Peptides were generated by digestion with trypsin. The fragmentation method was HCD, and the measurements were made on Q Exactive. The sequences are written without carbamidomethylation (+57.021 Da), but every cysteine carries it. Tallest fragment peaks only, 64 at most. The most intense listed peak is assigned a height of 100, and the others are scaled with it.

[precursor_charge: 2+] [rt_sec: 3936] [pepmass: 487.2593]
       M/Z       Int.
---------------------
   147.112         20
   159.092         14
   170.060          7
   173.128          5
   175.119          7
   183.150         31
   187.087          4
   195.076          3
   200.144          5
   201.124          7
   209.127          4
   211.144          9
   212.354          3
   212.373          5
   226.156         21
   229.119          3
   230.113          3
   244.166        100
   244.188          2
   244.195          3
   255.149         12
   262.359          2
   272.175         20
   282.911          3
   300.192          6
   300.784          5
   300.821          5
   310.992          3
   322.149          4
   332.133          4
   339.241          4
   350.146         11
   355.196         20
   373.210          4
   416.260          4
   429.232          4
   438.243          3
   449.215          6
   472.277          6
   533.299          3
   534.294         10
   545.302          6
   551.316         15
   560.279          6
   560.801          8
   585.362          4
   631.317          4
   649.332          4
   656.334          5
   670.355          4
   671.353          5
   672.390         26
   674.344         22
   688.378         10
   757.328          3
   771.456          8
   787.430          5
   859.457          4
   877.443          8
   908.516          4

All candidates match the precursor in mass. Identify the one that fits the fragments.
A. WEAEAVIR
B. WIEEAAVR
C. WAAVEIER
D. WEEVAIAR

(B)
b and y ions that find a matching peak: 2 for A, 5 for B, 3 for C and 2 for D.

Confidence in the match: 99%
Ions assigned:
mz,ion
674.344,y6
272.175,a2
159.092,imm. W
175.119,y1
545.302,y5
787.430,y7
656.334,y6-H2O
416.260,y4
Likely interfering peptide: KPLPDHVSIVEPK, 3+, precursor 486.95. Ions: y1 147.112, b2 226.156, y2 244.166, b3 339.241, y4 472.277, b5 551.316, y5 585.362, y6 672.390, b6 688.378, y7 771.456, y8 908.516